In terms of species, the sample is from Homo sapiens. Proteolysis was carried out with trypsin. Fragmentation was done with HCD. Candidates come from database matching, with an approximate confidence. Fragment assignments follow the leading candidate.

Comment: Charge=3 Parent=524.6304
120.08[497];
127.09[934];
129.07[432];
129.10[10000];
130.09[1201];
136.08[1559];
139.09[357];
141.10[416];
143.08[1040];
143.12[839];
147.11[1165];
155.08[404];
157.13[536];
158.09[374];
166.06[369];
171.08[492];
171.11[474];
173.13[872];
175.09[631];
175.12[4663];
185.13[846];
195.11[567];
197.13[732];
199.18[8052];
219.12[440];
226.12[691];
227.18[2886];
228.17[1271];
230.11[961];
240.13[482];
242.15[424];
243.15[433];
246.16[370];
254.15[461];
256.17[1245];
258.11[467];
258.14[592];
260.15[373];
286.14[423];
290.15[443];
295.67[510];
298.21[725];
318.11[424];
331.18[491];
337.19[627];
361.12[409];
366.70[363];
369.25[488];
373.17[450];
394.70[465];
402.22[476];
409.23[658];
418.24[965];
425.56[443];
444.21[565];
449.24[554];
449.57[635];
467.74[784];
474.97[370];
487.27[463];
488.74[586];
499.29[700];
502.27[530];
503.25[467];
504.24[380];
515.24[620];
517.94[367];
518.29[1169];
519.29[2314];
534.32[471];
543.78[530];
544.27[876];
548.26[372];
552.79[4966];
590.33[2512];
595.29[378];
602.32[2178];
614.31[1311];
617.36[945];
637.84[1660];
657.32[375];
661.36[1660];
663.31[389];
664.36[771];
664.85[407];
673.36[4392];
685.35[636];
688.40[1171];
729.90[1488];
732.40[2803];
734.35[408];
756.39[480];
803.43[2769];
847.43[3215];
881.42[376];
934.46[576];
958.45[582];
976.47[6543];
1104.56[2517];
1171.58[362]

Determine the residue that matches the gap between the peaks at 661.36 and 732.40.
Subtraction gives 71.04, which matches the residue mass of alanine (A) (71.04).

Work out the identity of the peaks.
143.08 = internal AA, 143.12 = internal AV-CO, 157.13 = internal LA-CO, 158.09 = y1-NH3, 171.11 = internal AV, 175.12 = y1, 185.13 = internal LA, 199.18 = a2, 227.18 = b2, 228.17 = internal VK, 240.13 = internal KE-H2O, 242.15 = internal AAV, 256.17 = internal LAA, 258.11 = internal DAA, 258.14 = internal KE, 260.15 = y4++, 290.15 = y2, 295.67 = y5++, 298.21 = b3, 331.18 = y6++, 366.70 = y7++, 369.25 = b4, 373.17 = internal KED, 418.24 = y3, 425.56 = y12+++, 444.21 = internal KEDA, 449.24 = y13+++, 449.57 = y13+++ iso1, 488.74 = y9++, 518.29 = b11-H2O++, 519.29 = y4, 543.78 = y10-H2O++, 544.27 = y10-NH3++, 552.79 = y10++, 590.33 = y5, 602.32 = y11++, 637.84 = y12++, 661.36 = y6, 664.36 = y13-H2O++, 664.85 = y13-NH3++, 673.36 = y13++, 729.90 = y14++, 732.40 = y7, 847.43 = y8, 958.45 = y9-H2O, 976.47 = y9, 1104.56 = y10

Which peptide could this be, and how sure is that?
LLAAVKEDAAATKDR
Est. probability: 99%
Lower-ranked matches: nothing close